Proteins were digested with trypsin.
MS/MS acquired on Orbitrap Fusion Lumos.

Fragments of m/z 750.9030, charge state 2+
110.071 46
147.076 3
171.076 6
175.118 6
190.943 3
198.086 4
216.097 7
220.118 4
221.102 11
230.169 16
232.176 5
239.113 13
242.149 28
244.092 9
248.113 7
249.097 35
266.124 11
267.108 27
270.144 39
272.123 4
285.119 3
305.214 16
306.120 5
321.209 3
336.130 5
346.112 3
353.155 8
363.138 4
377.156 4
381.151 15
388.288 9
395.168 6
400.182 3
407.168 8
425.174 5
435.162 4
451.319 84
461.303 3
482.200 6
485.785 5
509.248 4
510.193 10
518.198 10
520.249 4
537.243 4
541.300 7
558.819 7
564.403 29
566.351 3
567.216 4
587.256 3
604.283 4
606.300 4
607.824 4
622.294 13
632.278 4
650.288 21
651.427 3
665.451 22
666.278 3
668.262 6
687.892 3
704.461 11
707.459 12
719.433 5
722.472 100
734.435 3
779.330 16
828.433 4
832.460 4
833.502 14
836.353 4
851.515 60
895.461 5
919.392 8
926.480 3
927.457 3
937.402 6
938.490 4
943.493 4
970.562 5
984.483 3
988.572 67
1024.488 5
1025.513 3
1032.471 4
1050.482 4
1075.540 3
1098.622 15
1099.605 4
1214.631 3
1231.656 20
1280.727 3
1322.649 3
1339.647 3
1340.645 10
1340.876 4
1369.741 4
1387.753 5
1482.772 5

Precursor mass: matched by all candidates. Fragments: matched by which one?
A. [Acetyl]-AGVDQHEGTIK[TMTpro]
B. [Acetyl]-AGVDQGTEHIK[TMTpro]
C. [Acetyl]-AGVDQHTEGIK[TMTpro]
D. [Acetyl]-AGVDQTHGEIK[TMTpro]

The answer is A. Matched b and y fragment ions: 16 for A, 10 for B, 12 for C and 10 for D.

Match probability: 99%
Explained peaks:
  451.319 y1
  564.403 y2
  665.451 y3
  722.472 y4
  851.515 y5
  988.572 y6
  558.819 y7(2+)
  1231.656 y8
  1387.753 y10
  171.076 b2
  270.144 b3
  650.288 b6
  779.330 b7
  836.353 b8
  937.402 b9
  1050.482 b10
  704.461 y4-H2O
  833.502 y5-H2O
  970.562 y6-H2O
  485.785 y6-H2O(2+)
  1098.622 y7-H2O
  1099.605 y7-NH3
  1214.631 y8-NH3
  607.824 y8-NH3(2+)
  1369.741 y10-H2O
  632.278 b6-H2O
  919.392 b9-H2O
  1032.471 b10-H2O
  242.149 a3
  622.294 a6
  216.097 int DQ-CO
  239.113 int HE-CO
  244.092 int DQ
  249.097 int HE-H2O
  266.124 int QH
  267.108 int HE
  272.123 int GVD
  377.156 int QHE-H2O
  381.151 int DQH
  395.168 int QHE
  400.182 int GVDQ
  425.174 int HEGT
  510.193 int DQHE
  110.071 H immonium
  305.214 tag ion